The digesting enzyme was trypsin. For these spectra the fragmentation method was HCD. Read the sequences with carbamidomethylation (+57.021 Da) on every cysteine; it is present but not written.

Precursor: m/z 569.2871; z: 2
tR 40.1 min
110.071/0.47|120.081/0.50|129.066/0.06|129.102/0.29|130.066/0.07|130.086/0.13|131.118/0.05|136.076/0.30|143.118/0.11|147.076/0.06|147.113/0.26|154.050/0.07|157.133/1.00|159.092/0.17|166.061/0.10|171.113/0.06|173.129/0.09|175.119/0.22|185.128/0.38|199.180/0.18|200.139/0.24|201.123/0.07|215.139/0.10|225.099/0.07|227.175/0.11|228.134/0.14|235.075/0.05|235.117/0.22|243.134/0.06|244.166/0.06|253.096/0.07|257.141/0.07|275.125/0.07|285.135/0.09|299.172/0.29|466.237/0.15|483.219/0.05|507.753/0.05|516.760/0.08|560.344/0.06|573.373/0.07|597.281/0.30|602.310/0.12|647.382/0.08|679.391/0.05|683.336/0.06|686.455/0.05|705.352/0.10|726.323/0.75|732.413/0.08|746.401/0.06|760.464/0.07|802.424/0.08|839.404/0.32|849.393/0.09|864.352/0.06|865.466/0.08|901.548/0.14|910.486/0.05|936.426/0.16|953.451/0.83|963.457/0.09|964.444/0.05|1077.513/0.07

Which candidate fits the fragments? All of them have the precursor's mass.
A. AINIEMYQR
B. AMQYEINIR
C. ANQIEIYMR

AINIEMYQR, listed as A. Matched b and y ions stand at 9 for A, 2 for B and 2 for C.

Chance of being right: 99%
Peak labels: 175.119 [y(1)] | 466.237 [y(3)] | 597.281 [y(4)] | 726.323 [y(5)] | 839.404 [y(6)] | 953.451 [y(7)] | 185.128 [b(2)] | 299.172 [b(3)] | 963.457 [b(8)] | 936.426 [y(7)-NH3] | 157.133 [a(2)] | 200.139 [int(IN-CO)] | 215.139 [int(IE-CO)] | 228.134 [int(IN)] | 243.134 [int(IE)] | 136.076 [imm(Y)]